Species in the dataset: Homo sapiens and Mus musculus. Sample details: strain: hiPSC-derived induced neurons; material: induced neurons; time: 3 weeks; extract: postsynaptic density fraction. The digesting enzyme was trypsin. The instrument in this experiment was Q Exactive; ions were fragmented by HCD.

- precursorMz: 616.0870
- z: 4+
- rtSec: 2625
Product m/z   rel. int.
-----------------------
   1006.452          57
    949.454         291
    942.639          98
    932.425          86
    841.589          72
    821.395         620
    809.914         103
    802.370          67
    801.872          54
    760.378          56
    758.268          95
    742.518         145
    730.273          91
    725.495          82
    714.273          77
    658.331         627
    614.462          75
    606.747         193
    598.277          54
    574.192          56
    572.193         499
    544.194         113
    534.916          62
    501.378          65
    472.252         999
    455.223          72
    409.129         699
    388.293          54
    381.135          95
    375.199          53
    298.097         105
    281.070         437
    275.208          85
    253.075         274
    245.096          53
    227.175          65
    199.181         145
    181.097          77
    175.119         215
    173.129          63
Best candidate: M[+15.9949]PLATSTDHGHNLQTVQLLIKK, 0.90
Modified residues: oxidation on M1
Error: +1.2 ppm
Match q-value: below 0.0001
Fragment annotation:
* 275.208 = y2
* 388.293 = y3
* 501.378 = y4
* 614.462 = y5
* 742.518 = y6
* 841.589 = y7
* 942.639 = y8
* 245.096 = b2
* 725.495 = y6-NH3
* 181.097 = b2-CH4SO
* 801.872 = b15-H2O 2+
* 802.370 = b15-NH3 2+